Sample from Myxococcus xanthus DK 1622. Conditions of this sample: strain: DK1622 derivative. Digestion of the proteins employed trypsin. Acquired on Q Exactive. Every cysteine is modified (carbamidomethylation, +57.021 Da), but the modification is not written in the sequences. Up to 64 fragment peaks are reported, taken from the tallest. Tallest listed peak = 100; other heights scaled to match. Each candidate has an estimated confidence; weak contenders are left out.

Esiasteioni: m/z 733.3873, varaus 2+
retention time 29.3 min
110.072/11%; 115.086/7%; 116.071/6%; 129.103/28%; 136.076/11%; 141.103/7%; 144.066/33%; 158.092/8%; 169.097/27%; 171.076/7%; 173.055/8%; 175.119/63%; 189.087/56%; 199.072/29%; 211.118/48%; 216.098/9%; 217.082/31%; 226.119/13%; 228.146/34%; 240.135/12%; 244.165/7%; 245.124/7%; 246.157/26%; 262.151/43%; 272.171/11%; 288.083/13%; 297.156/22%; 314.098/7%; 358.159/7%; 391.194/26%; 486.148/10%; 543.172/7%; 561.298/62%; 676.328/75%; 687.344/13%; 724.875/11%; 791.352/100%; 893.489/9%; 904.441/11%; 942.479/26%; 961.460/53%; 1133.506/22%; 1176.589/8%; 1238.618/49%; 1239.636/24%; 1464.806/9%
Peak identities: 175.12 = y1 +R; 262.15 = y2 +S; 942.48 = y9; 1238.62 = y12 +PQA; 228.15 = b2 +AR; 158.09 = y1-NH3; 245.12 = y2-NH3; 211.12 = b2-NH3; 724.88 = prec-NH3(2+); 240.14 = internal APA; 297.16 = internal PQA
Top hit: ARPQAPAPTGWASR
Confidence: 90%
Not ruled out: n/a
Formula: C64H100N22O18
Calculated monoisotopic mass: 1464.7586 Da
Share of listed intensity explained: 29%
Bonds covered: 4 of 13
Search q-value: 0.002
Protein match: Uncharacterized protein (MXAN_3234, Q1D7E0)
Protein's organism: Myxococcus xanthus
Order not fixed by the main ion series: A1-R2, P3-A5, P6-A12
Further peaks fit a co-eluting peptide: DTDGDGLDDGLESR/2 at m/z 732.81, with 217.08 = b2; 391.19 = y3; 561.30 = y5; 676.33 = y6; 791.35 = y7; 904.44 = y8; 961.46 = y9; 1133.51 = y11